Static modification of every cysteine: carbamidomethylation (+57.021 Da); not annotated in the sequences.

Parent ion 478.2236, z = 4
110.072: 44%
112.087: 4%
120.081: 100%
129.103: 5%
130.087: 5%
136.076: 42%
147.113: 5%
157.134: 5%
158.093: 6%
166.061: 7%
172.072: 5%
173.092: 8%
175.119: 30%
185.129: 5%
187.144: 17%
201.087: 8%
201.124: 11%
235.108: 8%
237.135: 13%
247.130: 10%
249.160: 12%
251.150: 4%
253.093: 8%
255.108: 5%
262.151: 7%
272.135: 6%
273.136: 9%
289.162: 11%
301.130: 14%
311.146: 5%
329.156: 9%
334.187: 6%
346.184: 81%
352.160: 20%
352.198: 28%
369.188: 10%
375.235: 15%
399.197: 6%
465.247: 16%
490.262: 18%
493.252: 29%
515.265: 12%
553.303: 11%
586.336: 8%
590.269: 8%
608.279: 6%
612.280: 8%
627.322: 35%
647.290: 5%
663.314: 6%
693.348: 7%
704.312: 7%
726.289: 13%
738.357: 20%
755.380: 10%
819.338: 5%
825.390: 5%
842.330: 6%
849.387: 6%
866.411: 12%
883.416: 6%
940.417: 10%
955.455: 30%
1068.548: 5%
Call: VHDIM[+15.9949]DDIAEQHDISR (0.99)
Molecular formula: C78H124N24O30S | Theoretical neutral mass: 1908.8636 Da | Precursor mass error: +0.9 ppm | Bonds covered: 12 of 15 | Measured neutral mass: 1908.865 Da | Residues whose order the peaks leave open: V1-H2, A9-E10
Annotated peaks:
110.072: 44% immonium H
112.087: 4% immonium R-NH3
120.081: 100% ?
129.103: 5% ?
130.087: 5% ?
136.076: 42% ?
147.113: 5% ?
157.134: 5% ?
158.093: 6% y1-NH3+
166.061: 7% ?
172.072: 5% ?
173.092: 8% ?
175.119: 30% y1+
185.129: 5% ?
187.144: 17% ?
201.087: 8% ?
201.124: 11% ?
235.108: 8% ?
237.135: 13% b2+
247.130: 10% ?
249.160: 12% ?
251.150: 4% ?
253.093: 8% ?
255.108: 5% ?
262.151: 7% y2+
272.135: 6% ?
273.136: 9% ?
289.162: 11% ?
301.130: 14% ?
311.146: 5% ?
329.156: 9% ?
334.187: 6% ?
346.184: 81% ?
352.160: 20% b3+
352.198: 28% ?
369.188: 10% y6-H2O++
375.235: 15% y3+
399.197: 6% ?
465.247: 16% b4+
490.262: 18% y4+
493.252: 29% ?
515.265: 12% ?
553.303: 11% ?
586.336: 8% ?
590.269: 8% ?
608.279: 6% ?
612.280: 8% b5+
627.322: 35% y5+
647.290: 5% ?
663.314: 6% b6-CH4SO+
693.348: 7% ?
704.312: 7% ?
726.289: 13% ?
738.357: 20% y6-NH3+
755.380: 10% y6+
819.338: 5% ?
825.390: 5% ?
842.330: 6% b7+
849.387: 6% ?
866.411: 12% y7-H2O+
883.416: 6% ?
940.417: 10% ?
955.455: 30% y8+
1068.548: 5% y9+

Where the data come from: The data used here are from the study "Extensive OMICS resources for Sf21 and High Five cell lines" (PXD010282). Organisms in this study: Spodoptera frugiperda and Trichoplusia ni. Proteolysis was carried out with trypsin. Multiply charged fragments may be listed at their singly charged m/z, since the data were charge-deconvoluted.